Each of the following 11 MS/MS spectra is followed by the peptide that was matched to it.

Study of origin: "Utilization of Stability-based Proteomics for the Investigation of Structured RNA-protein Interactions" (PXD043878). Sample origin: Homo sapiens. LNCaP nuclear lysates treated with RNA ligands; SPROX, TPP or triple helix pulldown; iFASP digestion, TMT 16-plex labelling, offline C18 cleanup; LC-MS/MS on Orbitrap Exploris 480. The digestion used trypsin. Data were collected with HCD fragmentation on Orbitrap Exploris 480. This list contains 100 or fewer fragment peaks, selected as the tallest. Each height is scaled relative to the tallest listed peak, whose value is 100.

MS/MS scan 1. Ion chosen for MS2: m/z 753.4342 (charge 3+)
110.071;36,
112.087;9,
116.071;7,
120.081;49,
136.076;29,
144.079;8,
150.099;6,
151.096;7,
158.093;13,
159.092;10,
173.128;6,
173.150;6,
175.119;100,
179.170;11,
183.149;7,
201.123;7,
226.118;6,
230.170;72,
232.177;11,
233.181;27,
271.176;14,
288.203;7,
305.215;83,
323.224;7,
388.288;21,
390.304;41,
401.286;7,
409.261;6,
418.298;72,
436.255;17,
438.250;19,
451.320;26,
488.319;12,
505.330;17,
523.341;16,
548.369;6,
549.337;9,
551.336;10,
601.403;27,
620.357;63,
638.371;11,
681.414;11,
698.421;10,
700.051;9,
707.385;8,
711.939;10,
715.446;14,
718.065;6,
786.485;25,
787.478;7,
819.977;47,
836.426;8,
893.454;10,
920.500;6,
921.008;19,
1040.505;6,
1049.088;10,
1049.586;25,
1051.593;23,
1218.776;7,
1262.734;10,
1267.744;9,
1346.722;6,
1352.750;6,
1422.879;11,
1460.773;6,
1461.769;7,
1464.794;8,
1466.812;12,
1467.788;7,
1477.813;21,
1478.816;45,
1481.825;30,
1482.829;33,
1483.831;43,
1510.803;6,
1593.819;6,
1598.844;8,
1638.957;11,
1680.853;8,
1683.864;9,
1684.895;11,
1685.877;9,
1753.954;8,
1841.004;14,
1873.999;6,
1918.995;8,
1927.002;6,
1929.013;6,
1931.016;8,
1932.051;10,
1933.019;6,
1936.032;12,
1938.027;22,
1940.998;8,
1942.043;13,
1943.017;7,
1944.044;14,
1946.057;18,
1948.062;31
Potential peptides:
1) [TMTpro]-ISDSEGFK[TMTpro]ANLSLLR: almost certain, 99%
Modified residues: a TMTpro tag on the N-terminus and a TMTpro tag on K8
What each peak is:
- 175.119: y1
- 305.215: cleaved tag
- 418.298: b1
- 620.357: b3
- 120.081: F immonium
- 819.977: y12²⁺
- 390.304: a1
- 601.403: y5
- 786.485: y7
- 921.008: y14²⁺
- 505.330: b2
- 271.176: y2-NH3
- 1841.004: y14
- 715.446: y6
- 158.093: y1-NH3
- 488.319: y4
- 1422.879: y10
- 1638.957: y12
- 893.454: b6
- 698.421: y6-NH3
- 711.939: y10²⁺
- 112.087: R-NH3 immonium
- 707.385: b4
- 836.426: b5
- 401.286: y3
- 288.203: y2
- 1218.776: y8
- 920.500: b12-H2O²⁺

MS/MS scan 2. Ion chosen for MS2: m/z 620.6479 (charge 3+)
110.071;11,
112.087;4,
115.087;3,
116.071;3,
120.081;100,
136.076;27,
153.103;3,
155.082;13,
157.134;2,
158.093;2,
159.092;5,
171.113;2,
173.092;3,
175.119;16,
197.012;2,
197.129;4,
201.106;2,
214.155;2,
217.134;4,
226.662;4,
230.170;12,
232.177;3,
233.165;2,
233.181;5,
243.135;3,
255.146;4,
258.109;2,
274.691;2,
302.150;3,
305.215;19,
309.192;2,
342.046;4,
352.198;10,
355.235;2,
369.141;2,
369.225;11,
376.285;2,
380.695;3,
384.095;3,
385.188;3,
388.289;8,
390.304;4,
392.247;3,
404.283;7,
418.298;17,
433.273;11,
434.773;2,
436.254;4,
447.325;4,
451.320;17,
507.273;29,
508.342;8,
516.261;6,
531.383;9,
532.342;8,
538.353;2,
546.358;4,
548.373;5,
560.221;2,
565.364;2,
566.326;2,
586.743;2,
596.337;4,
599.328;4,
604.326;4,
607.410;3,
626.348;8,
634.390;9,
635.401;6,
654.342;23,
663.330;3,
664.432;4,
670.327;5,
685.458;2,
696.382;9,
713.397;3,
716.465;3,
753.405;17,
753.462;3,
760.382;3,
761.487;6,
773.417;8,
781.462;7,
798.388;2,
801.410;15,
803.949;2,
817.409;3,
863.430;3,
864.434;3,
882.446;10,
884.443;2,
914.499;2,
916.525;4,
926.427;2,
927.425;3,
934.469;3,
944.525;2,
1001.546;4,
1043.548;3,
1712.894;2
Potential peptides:
1) [TMTpro]-SDFFLEGPFM[Oxidation]PPR: almost certain, 99%
Modified residues: a TMTpro tag on the N-terminus and oxidation on M10
What each peak is:
- 120.081: F immonium
- 507.273: b2
- 654.342: b3
- 305.215: cleaved tag
- 753.405: y7-CH4SO
- 175.119: y1
- 801.410: b4
- 369.225: y3
- 352.198: y3-NH3
- 882.446: y8-CH4SO
- 696.382: y6-CH4SO
- 626.348: a3
- 773.417: a4
- 516.261: y4
- 112.087: R-NH3 immonium
- 255.146: y2-NH3
- 599.328: y5-CH4SO
- 392.247: b1
- 760.382: y6
- 302.150: internal GPF
- 817.409: y7
- 380.695: y6²⁺
- 663.330: y5
- 914.499: b5
- 158.093: y1-NH3

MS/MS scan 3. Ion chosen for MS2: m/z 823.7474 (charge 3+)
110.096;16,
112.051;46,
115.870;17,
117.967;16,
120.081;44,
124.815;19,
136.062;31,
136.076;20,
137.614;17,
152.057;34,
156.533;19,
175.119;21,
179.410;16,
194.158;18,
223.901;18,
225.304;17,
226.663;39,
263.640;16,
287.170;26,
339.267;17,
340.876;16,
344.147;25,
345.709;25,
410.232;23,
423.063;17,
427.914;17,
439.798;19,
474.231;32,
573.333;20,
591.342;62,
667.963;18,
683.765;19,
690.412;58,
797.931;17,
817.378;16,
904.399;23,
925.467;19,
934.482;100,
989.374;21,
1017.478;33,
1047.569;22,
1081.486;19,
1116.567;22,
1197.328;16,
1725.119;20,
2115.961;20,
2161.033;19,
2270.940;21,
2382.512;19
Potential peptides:
1) [TMTpro]-GQTVEDLLEVLSDIDEM[Oxidation]SR: highly likely, 90%
Modified residues: a TMTpro tag on the N-terminus and oxidation on M17
What each peak is:
- 934.482: b6
- 591.342: b3
- 690.412: b4
- 474.231: y4-CH4SO
- 344.147: internal VED
- 904.399: y8-CH4SO
- 1047.569: b7
- 175.119: y1
- 573.333: b3-H2O
- 1081.486: y9

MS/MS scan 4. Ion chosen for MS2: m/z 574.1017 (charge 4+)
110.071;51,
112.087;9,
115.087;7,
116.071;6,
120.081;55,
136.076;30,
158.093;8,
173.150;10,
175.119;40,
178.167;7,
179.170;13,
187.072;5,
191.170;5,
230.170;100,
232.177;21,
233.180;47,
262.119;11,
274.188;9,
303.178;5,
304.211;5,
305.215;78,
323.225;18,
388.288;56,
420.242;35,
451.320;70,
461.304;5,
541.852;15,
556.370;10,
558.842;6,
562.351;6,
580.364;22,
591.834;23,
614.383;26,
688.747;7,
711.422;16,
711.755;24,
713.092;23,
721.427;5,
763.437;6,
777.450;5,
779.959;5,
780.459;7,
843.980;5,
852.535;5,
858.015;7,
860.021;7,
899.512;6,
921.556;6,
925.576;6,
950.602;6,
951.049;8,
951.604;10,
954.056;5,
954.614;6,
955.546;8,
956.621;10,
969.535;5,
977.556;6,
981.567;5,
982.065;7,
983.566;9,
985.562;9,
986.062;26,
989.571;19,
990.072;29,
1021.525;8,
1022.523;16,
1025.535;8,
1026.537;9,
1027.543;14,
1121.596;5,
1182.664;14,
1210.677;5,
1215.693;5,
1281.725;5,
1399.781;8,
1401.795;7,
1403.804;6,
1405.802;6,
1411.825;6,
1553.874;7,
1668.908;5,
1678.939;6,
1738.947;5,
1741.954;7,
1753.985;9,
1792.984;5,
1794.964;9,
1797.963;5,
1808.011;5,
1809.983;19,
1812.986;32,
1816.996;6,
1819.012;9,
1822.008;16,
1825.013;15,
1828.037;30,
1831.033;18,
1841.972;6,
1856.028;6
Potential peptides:
1) [TMTpro]-DK[TMTpro]ASGDVK[TMTpro]EK[TMTpro]: highly likely, 90%
Modified residues: a TMTpro tag on the N-terminus, a TMTpro tag on K2, a TMTpro tag on K8 and a TMTpro tag on K10
What each peak is:
- 305.215: cleaved tag
- 451.320: y1
- 420.242: b1
- 591.834: b6²⁺
- 580.364: y2
- 1182.664: b6
- 556.370: y4²⁺
- 562.351: y2-H2O
- 1281.725: b7
- 852.535: b2
- 721.427: y8²⁺

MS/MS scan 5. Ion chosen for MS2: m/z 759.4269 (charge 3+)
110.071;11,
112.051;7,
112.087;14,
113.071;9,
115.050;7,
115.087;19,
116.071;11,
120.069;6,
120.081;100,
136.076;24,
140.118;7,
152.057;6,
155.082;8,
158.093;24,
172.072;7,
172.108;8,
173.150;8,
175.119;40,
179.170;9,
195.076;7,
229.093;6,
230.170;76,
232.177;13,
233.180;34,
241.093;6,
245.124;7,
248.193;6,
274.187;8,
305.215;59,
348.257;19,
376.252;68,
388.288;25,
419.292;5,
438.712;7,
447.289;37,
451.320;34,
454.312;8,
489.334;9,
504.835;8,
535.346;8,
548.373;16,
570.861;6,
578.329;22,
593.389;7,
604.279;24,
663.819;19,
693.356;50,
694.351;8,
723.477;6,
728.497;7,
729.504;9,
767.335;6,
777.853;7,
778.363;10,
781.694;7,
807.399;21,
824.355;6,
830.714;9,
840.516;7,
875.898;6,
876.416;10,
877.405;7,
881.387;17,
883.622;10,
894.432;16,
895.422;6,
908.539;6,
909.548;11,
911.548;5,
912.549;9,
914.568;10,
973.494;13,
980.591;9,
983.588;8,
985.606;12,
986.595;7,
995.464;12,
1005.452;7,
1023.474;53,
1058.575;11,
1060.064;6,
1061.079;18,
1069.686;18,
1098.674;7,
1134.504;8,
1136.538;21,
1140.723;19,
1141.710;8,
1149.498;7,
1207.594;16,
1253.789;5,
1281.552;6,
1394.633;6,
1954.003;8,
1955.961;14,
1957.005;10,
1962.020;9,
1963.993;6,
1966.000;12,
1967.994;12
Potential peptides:
1) [TMTpro]-AAMDNSEIAGEK[TMTpro]K[TMTpro]: almost certain, 99%
Modified residues: a TMTpro tag on the N-terminus, a TMTpro tag on K12 and a TMTpro tag on K13
What each peak is:
- 376.252: b1
- 305.215: cleaved tag
- 1023.474: b7
- 693.356: b4
- 447.289: b2
- 451.320: y1
- 578.329: b3
- 807.399: b5
- 348.257: a1
- 1140.723: y5
- 1069.686: y4
- 894.432: b6
- 1207.594: b9
- 876.416: b6-H2O
- 883.622: y2
- 535.346: y4²⁺
- 877.405: b6-NH3
- 570.861: y5²⁺
- 419.292: a2

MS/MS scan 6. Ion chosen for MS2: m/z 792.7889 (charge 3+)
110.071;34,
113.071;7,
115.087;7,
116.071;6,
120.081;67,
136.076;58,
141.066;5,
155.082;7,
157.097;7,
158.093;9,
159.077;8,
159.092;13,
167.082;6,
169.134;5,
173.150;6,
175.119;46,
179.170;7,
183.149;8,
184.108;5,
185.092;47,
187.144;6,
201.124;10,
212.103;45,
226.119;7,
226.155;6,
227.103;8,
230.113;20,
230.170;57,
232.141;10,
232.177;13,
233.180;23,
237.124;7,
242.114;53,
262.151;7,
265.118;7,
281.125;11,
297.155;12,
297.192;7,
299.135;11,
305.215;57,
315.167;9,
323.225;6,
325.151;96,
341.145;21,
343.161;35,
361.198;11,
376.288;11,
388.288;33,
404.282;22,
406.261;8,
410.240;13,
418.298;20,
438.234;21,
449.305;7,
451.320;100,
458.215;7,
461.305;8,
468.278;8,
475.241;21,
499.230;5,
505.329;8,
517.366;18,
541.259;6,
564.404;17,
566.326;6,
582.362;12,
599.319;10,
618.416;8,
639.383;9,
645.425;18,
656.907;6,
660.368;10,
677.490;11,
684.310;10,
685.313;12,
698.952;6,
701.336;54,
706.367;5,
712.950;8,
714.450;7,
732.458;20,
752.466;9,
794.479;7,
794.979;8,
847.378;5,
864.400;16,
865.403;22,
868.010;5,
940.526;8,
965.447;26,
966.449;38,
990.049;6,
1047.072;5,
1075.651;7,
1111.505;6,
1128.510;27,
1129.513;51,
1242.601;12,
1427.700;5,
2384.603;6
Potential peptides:
1) [TMTpro]-VIK[TMTpro]GWEDGMLGMK[TMTpro]: highly likely, 90%
Modified residues: a TMTpro tag on the N-terminus, a TMTpro tag on K3 and a TMTpro tag on K13
What each peak is:
- 451.320: y1
- 305.215: cleaved tag
- 404.282: b1
- 517.366: b2
- 159.092: W immonium
- 582.362: y2
- 376.288: a1
- 639.383: y3
- 752.466: y4
- 940.526: y6
- 1427.700: y10

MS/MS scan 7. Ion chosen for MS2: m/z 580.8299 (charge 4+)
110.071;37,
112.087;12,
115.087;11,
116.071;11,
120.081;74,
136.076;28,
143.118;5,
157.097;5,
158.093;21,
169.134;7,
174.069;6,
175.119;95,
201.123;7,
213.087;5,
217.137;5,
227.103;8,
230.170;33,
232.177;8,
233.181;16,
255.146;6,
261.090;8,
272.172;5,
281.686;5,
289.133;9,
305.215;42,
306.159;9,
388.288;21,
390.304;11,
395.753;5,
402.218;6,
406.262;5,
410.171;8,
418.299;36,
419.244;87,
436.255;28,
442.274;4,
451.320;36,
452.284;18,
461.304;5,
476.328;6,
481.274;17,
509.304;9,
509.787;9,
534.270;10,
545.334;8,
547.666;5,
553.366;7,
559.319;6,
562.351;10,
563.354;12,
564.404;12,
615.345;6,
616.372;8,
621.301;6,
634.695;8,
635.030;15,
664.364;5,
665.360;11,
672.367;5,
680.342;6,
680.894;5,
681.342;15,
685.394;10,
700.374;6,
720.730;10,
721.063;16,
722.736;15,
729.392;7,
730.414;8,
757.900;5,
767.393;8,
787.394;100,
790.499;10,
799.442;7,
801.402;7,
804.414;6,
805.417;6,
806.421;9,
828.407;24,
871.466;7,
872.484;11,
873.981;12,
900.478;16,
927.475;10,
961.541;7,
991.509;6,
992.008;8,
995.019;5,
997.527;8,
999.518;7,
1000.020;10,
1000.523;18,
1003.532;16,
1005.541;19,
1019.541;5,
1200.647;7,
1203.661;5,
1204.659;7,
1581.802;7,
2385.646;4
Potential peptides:
1) [TMTpro]-TRANVDK[TMTpro]VFFDLMR: almost certain, 99%
Modified residues: a TMTpro tag on the N-terminus and a TMTpro tag on K7
What each peak is:
- 175.119: y1
- 419.244: y3
- 120.081: F immonium
- 305.215: cleaved tag
- 828.407: y6
- 158.093: y1-NH3
- 481.274: b6²⁺
- 681.342: y5
- 635.030: b11³⁺ M+1
- 112.087: R-NH3 immonium
- 534.270: y4
- 927.475: y7
- 306.159: y2
- 289.133: y2-NH3
- 616.372: b3-NH3
- 730.414: b4-NH3
- 634.695: b11³⁺
- 410.171: internal FFD
- 545.334: b2-NH3
- 729.392: y9-NH3²⁺
- 871.466: y12-NH3²⁺
- 961.541: b6
- 402.218: y3-NH3
- 406.262: b1
- 281.686: b2²⁺

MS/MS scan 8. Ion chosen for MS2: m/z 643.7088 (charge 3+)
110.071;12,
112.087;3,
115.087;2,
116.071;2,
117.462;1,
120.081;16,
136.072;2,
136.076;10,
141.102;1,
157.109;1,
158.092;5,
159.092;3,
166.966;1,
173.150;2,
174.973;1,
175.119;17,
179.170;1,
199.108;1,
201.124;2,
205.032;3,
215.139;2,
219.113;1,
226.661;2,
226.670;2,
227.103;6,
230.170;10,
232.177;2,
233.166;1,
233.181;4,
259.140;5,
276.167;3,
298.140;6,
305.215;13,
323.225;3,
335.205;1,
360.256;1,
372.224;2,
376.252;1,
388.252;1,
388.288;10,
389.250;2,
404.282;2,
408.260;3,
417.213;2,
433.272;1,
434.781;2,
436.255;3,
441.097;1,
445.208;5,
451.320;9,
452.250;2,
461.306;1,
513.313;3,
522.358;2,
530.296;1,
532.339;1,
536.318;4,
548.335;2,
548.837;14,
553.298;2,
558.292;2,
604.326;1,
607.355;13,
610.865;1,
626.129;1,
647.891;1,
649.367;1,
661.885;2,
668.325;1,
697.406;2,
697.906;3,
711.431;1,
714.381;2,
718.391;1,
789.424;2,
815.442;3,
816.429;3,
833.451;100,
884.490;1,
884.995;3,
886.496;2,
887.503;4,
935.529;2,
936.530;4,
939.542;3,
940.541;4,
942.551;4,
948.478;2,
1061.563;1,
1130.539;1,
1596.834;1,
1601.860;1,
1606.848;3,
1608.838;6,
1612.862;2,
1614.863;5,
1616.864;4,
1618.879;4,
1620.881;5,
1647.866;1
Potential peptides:
1) [TMTpro]-MK[TMTpro]IDPEAFITR: almost certain, 99%
Modified residues: a TMTpro tag on the N-terminus and a TMTpro tag on K2
What each peak is:
- 833.451: y7
- 175.119: y1
- 120.081: F immonium
- 548.837: b4²⁺
- 305.215: cleaved tag
- 607.355: y5
- 298.140: internal PEA
- 227.103: internal PE
- 445.208: internal PEAF
- 259.140: y2-NH3
- 158.092: y1-NH3
- 536.318: y4
- 276.167: y2
- 816.429: y7-NH3
- 436.255: b1
- 112.087: R-NH3 immonium
- 815.442: y7-H2O
- 408.260: a1
- 697.906: b7²⁺ M+1
- 661.885: b6²⁺
- 434.781: b2²⁺
- 697.406: b7²⁺
- 948.478: y8
- 558.292: internal PEAFI
- 372.224: y3-NH3
- 389.250: y3
- 215.139: internal IT
- 199.108: internal PE-CO
- 219.113: internal AF
- 157.109: y1-H2O
- 1061.563: y9
- 718.391: y6-H2O

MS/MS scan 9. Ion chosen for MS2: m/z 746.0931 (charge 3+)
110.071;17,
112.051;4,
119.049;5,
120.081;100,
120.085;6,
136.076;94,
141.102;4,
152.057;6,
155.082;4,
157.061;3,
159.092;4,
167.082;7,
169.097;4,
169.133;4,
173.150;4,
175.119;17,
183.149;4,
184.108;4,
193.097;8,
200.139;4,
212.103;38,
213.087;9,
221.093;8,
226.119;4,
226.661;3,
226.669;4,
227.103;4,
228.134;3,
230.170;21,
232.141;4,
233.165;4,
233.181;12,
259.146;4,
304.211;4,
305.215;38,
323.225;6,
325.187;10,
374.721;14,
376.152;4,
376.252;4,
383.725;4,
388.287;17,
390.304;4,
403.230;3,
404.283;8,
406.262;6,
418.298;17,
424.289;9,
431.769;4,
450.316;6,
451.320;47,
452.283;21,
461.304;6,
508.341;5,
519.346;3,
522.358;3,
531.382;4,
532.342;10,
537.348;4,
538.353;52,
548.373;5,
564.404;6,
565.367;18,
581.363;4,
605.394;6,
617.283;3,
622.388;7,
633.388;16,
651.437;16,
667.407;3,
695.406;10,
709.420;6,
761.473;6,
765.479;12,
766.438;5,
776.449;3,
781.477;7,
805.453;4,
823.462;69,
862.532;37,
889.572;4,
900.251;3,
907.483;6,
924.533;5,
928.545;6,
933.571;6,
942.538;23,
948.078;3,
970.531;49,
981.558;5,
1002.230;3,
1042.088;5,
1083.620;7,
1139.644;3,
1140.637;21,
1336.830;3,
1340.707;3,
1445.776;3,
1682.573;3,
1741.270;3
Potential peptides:
1) [TMTpro]-FLGSGGFIGYAPNLSK[TMTpro]: almost certain, 99%
Modified residues: a TMTpro tag on the N-terminus and a TMTpro tag on K16
What each peak is:
- 120.081: F immonium
- 136.076: Y immonium
- 823.462: b6
- 538.353: y2
- 970.531: b7
- 451.320: y1
- 305.215: cleaved tag
- 212.103: internal PN
- 862.532: y5
- 942.538: a7
- 452.283: b1
- 1140.637: b9
- 565.367: b2
- 651.437: y3
- 765.479: y4
- 325.187: internal PNL
- 424.289: a1
- 221.093: internal GY
- 193.097: internal GY-CO
- 1083.620: b8
- 622.388: b3
- 933.571: y6
- 709.420: b4
- 766.438: b5
- 805.453: b6-H2O
- 141.102: internal AP-CO
- 169.097: internal AP
- 200.139: internal NL-CO
- 184.108: internal PN-CO
- 431.769: y5²⁺
- 228.134: internal NL

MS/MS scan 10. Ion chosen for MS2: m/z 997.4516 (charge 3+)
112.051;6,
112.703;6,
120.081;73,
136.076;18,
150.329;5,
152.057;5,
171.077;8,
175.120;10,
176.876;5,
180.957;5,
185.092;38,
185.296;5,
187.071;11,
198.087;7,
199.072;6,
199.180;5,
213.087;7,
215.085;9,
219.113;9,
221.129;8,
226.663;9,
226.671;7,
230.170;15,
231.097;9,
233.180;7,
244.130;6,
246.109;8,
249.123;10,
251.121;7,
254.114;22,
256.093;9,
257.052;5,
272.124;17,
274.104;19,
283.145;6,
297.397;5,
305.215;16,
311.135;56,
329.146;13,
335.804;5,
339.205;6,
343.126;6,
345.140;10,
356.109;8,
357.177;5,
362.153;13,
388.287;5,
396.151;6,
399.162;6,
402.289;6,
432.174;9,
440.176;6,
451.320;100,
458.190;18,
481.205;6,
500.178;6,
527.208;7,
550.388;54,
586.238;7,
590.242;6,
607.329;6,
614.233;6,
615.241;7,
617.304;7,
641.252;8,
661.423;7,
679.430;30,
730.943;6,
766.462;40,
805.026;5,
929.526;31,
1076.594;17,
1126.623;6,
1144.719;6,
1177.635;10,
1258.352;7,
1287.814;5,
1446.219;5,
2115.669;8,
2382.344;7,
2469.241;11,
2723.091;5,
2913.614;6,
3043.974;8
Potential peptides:
1) [Acetyl]-AASGESGTSGGGGSTEEAFMTFYSEVK[TMTpro]: highly likely, 90%
Modified residues: acetylation on the N-terminus and a TMTpro tag on K27
What each peak is:
- 451.320: y1
- 120.081: F immonium
- 311.135: b4-H2O
- 550.388: y2
- 766.462: y4
- 185.092: b2
- 929.526: y5
- 679.430: y3
- 254.114: b3-H2O
- 274.104: internal SGE
- 136.076: Y immonium
- 458.190: b5
- 272.124: b3
- 1076.594: y6
- 305.215: cleaved tag
- 329.146: b4
- 187.071: internal GE
- 249.123: internal TF
- 345.140: internal ASGE
- 1177.635: y7
- 256.093: internal SGE-H2O
- 219.113: internal AF
- 231.097: internal TE
- 246.109: internal SGT
- 221.129: internal TF-CO
- 661.423: y3-H2O
- 527.208: b6-H2O
- 213.087: internal TE-H2O
- 440.176: b5-H2O
- 244.130: a3

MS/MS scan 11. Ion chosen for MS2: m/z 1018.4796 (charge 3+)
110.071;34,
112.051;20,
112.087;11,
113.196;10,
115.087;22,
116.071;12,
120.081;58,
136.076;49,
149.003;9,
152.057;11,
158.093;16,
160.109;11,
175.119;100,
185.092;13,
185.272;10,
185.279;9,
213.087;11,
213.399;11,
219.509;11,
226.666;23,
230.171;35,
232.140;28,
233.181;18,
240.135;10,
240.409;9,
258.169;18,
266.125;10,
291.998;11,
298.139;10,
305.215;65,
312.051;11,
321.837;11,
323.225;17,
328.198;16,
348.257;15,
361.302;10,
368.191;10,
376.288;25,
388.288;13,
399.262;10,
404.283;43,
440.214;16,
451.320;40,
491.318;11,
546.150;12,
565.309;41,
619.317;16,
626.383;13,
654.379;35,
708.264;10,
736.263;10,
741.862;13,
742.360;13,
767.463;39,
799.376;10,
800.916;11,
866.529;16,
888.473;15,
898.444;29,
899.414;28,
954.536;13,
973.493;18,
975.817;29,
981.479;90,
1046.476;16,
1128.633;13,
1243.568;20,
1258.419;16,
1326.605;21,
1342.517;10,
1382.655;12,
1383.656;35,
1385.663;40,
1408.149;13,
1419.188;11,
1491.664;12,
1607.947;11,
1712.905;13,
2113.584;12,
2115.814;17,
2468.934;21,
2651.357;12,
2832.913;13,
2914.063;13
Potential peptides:
1) [TMTpro]-VSYLVFDEADRM[Oxidation]FDM[Oxidation]GFEYQVR: highly likely, 90%
Modified residues: a TMTpro tag on the N-terminus, oxidation on M12 and oxidation on M15
What each peak is:
- 175.119: y1
- 981.479: y8-CH4SO
- 305.215: cleaved tag
- 120.081: F immonium
- 136.076: Y immonium
- 404.283: b1
- 565.309: y4
- 767.463: b4
- 654.379: b3
- 898.444: y7
- 376.288: a1
- 1326.605: b19²⁺
- 866.529: b5
- 158.093: y1-NH3
- 1128.633: b7
- 626.383: a3
- 491.318: b2
- 112.087: R-NH3 immonium